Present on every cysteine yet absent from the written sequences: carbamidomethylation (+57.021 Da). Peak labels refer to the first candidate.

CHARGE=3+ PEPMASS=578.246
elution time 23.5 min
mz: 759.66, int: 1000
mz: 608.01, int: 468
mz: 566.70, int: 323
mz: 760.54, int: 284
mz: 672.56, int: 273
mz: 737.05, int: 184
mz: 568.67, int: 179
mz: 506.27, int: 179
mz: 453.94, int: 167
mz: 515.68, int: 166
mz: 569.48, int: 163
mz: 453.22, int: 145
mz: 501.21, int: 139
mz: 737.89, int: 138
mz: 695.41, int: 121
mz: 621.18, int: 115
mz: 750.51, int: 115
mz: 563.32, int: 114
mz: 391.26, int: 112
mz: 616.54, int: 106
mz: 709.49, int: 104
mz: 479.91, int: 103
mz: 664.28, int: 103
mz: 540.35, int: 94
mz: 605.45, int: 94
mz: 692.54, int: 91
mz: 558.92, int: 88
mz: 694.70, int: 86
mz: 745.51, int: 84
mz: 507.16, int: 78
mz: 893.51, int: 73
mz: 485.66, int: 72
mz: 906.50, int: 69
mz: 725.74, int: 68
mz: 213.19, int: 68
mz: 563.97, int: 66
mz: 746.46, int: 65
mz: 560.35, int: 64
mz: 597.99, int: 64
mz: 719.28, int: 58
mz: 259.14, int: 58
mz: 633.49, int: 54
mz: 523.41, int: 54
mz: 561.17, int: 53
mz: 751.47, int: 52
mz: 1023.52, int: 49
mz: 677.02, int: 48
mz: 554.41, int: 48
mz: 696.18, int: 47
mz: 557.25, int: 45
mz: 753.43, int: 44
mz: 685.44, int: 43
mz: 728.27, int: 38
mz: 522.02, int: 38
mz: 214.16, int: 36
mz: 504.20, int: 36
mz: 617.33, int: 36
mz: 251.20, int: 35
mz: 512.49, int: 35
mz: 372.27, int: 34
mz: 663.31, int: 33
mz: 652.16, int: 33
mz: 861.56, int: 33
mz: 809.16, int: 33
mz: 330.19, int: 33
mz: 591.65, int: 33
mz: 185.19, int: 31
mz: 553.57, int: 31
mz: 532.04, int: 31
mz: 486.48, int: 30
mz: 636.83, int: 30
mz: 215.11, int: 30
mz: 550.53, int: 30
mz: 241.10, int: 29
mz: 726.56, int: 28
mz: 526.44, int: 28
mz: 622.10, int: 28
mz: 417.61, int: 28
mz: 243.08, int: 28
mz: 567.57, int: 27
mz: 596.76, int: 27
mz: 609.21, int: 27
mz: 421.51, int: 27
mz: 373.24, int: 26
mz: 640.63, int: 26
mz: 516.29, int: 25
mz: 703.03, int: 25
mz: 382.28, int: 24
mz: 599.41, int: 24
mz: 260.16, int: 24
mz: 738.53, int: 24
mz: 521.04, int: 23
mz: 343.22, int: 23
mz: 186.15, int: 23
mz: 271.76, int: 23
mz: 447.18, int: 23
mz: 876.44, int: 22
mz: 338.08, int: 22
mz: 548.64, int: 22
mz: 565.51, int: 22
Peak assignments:
* 391.26 = y3
* 506.27 = y4
* 692.54 = y5
* 893.51 = y7
* 515.68 = y8++
* 608.01 = y10++
* 672.56 = y11++
* 737.05 = y12++
* 563.32 = y9-H2O++
* 501.21 = b4-H2O
* 605.45 = b10-H2O++
* 507.16 = y4 isotope
Top candidate: EMEEALHSNWDSER
Estimated probability: 99%
Other candidates: n/a
Mods: none | Formula: C71H105N21O28S | Theoretical neutral mass: 1731.7159 Da | Explained intensity: 24% | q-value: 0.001 | Protein: Chaperone protein DNAJ, putative (Tb09.211.3680, Q38DE1) | Neutral mass: 1731.716 Da

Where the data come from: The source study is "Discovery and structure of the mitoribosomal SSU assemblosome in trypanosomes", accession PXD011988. organism=Trypanosoma brucei brucei TREU927. Affinity-purified small subunit assembly intermediate of the Trypanosoma brucei mitochondrial ribosome was analysed by LC-MS/MS to inventory mitoribosomal proteins and maturation factors. The inventory supported a cryo-EM structure. No comparison groups are designed. Conditions of this sample: strain: TREU927; material: affinity-purified mitoribosomal small subunit assembly intermediate. Proteins were digested with trypsin. MS/MS acquired on LTQ Orbitrap Elite. Expect fragment mass errors of up to 0.5 m/z.